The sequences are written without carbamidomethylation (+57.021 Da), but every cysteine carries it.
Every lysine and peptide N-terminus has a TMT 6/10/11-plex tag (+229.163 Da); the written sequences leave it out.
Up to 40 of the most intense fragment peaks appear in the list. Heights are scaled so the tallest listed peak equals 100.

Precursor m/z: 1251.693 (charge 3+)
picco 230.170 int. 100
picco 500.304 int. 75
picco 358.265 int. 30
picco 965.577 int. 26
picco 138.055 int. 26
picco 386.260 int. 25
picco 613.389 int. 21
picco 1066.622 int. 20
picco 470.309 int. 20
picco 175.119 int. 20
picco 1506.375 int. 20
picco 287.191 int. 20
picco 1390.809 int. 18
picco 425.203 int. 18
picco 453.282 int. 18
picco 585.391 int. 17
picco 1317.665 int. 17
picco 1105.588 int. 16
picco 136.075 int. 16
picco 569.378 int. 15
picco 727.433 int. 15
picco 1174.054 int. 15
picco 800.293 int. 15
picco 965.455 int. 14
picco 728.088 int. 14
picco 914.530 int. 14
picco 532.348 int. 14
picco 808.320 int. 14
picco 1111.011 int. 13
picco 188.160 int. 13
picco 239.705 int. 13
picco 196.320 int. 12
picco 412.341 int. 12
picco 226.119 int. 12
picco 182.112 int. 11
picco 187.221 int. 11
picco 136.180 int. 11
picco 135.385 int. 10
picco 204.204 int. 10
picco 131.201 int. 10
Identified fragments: 136.075: Imm-Y, 175.119: y1, 226.119: internal PQ, 230.170: whole tag, 287.191: b1, 358.265: a2, 386.260: b2, 425.203: internal PPTE, 453.282: y4-17, 470.309: y4, 500.304: b3, 569.378: y5, 585.391: a4, 613.389: b4, 727.433: b6, 965.577: y9, 1066.622: y10, 1105.588: b10, 1390.809: y13
Peptide matches: {"GVNIGGAGSYIYEKPPTEAPQVTGPIEVPVVR": "90%"}
Modifications: only the fixed ones; Formula: C165[13C]8H276N40[15N]2O50; Matched intensity: 64%; Cleavages seen: 12 of 31; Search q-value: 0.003; Measured neutral mass: 3752.057 Da; Order not shown by the fragments: A7-Y10, I11-A19, P20-V22, G24-E27, P29-V31

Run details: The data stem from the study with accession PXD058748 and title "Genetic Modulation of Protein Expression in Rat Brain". The sample under study is from Rattus norvegicus. Proteolysis was carried out with trypsin. Which instrument and fragmentation? Orbitrap Fusion and HCD.